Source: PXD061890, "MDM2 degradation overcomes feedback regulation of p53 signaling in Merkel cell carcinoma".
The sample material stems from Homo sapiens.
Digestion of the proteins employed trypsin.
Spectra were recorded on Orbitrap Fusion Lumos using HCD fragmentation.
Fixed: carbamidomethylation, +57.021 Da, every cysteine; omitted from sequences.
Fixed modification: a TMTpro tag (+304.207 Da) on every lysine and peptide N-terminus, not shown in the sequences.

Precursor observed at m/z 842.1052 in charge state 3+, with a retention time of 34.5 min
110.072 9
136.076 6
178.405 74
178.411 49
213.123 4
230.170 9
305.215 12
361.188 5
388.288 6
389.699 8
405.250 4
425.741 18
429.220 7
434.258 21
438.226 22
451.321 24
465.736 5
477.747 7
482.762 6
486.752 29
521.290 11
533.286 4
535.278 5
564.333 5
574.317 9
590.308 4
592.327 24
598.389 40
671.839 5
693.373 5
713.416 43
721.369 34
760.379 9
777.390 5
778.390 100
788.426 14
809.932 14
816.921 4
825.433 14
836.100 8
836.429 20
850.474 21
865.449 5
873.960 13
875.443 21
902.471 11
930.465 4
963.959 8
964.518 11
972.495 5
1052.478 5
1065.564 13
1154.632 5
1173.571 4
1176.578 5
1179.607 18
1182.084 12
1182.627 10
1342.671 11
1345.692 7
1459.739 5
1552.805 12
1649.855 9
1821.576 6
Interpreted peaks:
110.072,imm(H)
136.076,imm(Y)
305.215,whole tag
405.250,int. PPPL
425.741,y4(2+)
434.258,b1
451.321,y1
482.762,y5(2+)
521.290,b2
533.286,y6(2+)
564.333,a3
574.317,b3-H2O
590.308,y7(2+)
592.327,b3
598.389,y2
671.839,y8(2+)
693.373,a4
713.416,y3
721.369,b4
760.379,b5-H2O
778.390,b5
816.921,y11-NH3(2+)
825.433,y11(2+)
836.100,prec-H2O(3+)
836.429,prec-NH3(3+)
850.474,y4
865.449,y12-NH3(2+)
873.960,y12(2+)
875.443,b6
902.471,y13(2+)
963.959,b15(2+)
964.518,y5
972.495,b7
1065.564,y6
1154.632,a9
1179.607,y7
1182.627,b9
1342.671,y8
1345.692,b10
1459.739,b11
1552.805,y10
1649.855,y11
Best candidate: ESAEGPPPLYNTNHDFK, probability 99%
Precursor error: +1.8 ppm | Cleavages seen: 15 of 16 | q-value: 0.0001 | From protein: Forkhead box protein J2 (FOXJ2, Q9P0K8) | Location: 224-240 | Taxon: Homo sapiens | Observed mass: 2523.294 Da | Stretches of unproven order: P8-L9